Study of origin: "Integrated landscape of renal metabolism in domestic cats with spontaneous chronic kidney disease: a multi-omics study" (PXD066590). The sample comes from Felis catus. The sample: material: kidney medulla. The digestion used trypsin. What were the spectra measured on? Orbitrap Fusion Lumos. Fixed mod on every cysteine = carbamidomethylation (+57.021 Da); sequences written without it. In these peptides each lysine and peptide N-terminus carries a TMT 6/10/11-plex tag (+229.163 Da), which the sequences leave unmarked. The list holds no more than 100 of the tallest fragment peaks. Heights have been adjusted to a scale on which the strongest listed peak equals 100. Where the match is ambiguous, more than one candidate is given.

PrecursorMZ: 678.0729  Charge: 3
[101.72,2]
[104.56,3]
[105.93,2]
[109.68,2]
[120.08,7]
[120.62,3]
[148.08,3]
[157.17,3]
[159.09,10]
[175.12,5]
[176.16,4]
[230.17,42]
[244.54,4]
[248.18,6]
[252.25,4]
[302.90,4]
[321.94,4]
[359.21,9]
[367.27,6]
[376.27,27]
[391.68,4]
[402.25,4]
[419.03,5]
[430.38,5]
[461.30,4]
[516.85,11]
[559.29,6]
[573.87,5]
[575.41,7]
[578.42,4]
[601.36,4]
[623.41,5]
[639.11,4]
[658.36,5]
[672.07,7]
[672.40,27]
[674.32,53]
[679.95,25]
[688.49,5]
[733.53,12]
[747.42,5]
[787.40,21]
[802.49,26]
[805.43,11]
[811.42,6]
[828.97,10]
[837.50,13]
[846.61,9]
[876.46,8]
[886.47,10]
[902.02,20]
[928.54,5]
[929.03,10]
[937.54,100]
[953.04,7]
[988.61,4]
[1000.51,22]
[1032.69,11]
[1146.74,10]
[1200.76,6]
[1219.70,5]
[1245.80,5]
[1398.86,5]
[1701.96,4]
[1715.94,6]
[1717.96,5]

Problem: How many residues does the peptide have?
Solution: Length: 11 residues.

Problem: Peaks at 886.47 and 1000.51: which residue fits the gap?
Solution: Peak-to-peak difference 114.04; matches asparagine (N), residue mass 114.04.

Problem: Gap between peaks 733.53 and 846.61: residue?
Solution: The gap equals 113.08 and corresponds to leucine or isoleucine (L/I), which has a residue mass of 113.08.

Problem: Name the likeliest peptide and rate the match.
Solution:
1. EAEDIVNWLKK - confident

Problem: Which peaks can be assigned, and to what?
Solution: 674.32 -> b4, 230.17 -> tag ion, 376.27 -> y1, 672.40 -> precursor-NH3+++, 679.95 -> y7++, 1000.51 -> b7, 787.40 -> b5, 837.50 -> y10++, 733.53 -> y2, 516.85 -> y4++, 1032.69 -> y4, 159.09 -> Imm-W, 886.47 -> b6, 828.97 -> b10++, 1146.74 -> y5, 846.61 -> y3, 359.21 -> b1, 672.07 -> precursor-H2O+++, 559.29 -> b3, 367.27 -> y2++, 623.41 -> y6++, 573.87 -> y5++, 1245.80 -> y6, 402.25 -> a2